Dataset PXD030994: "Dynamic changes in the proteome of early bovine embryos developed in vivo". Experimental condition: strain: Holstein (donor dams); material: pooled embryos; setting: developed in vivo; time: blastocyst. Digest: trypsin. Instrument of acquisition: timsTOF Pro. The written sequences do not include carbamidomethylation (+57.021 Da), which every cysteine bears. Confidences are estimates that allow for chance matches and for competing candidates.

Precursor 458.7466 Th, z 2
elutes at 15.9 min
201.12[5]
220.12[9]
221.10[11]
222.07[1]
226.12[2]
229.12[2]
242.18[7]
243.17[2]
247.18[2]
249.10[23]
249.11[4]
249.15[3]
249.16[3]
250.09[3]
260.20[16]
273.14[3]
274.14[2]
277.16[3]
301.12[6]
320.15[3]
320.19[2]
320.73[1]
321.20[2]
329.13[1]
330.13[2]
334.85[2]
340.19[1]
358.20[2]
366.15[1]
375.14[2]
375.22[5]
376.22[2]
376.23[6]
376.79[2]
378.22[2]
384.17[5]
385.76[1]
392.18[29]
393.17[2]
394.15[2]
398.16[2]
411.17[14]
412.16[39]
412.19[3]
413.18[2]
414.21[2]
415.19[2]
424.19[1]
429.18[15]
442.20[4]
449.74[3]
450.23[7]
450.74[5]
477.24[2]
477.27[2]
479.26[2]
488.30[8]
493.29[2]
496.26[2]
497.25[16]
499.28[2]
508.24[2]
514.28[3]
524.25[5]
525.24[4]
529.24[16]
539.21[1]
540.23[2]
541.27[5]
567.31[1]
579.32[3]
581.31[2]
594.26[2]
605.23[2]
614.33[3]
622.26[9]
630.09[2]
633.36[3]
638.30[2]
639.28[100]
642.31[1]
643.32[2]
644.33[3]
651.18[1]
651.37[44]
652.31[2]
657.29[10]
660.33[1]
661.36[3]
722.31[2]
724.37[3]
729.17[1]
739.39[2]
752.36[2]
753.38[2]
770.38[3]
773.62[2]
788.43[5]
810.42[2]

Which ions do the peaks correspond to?
y2 at 260.20, y3 at 375.22, y4 at 488.30, y5 at 651.37, y6 at 788.43, b3 at 429.18, b5 at 657.29, b6 at 770.38, y2-H2O at 242.18, y2-NH3 at 243.17, y3-NH3 at 358.20, y5-H2O at 633.36, b2-NH3 at 249.10, b3-H2O at 411.17, b3-NH3 at 412.16, b4-H2O at 524.25, b4-NH3 at 525.24, b5-H2O at 639.28, b5-H2O^2+ at 320.15, b6-H2O at 752.36, parent-H2O^2+ at 449.74, parent-NH3^2+ at 450.23, int. ID-CO at 201.12, int. ID at 229.12, int. YID at 392.18, int. HYI at 414.21, int. HYID at 529.24

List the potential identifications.
QHYIDLK
Estimated confidence: almost certain, 99%

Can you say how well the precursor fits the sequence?
By calculation the m/z is 458.7480, which means an error of -3.0 ppm.

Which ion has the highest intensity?
m/z 639.28 is b5-H2O: the first 5 residues (QHYID), charge 1+ after loss of water.